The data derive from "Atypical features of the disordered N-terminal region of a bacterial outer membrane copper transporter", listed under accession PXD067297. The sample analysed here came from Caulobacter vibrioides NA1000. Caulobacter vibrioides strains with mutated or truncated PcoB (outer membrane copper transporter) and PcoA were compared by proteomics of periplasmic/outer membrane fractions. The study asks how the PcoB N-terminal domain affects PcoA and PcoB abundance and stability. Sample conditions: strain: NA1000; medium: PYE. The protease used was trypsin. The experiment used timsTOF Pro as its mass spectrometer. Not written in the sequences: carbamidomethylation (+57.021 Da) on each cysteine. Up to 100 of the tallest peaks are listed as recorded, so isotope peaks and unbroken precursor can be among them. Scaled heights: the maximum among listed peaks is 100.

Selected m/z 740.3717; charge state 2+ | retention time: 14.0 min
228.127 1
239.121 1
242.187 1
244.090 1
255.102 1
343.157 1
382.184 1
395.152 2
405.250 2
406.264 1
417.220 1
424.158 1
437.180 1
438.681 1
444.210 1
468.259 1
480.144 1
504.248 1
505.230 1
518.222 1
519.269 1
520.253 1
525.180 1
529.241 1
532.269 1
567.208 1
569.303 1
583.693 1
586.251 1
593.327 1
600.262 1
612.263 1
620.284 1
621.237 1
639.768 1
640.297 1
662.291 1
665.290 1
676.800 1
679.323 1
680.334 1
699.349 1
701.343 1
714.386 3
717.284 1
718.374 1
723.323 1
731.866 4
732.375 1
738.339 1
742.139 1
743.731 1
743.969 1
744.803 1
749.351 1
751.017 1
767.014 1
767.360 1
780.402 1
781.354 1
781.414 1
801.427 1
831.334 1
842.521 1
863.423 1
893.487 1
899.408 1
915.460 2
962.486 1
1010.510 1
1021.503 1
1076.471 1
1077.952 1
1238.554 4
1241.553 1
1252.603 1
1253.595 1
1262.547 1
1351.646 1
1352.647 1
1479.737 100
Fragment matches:
- y3, 417.220
- y6, 714.386
- y7, 801.427
- y8, 915.460
- y10, 1238.554
- y11, 1351.646
- b2, 242.187
- b3, 405.250
- b5, 679.323
- b7, 863.423
- b8, 962.486
- b9(2+), 532.269
- y9-18(2+), 529.241
- b5-17, 662.291
- prec-17(2+), 731.866
- prec, 1479.737
- y11 isotope, 1352.647
Leading candidate: KIYCNSPVTQNR
Chance of being right: 90%
Molecular formula: C62H102N20O20S
Calculated monoisotopic mass: 1478.7300 Da
Precursor mass error: -0.8 ppm
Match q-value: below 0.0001
Neutral mass: 1478.729 Da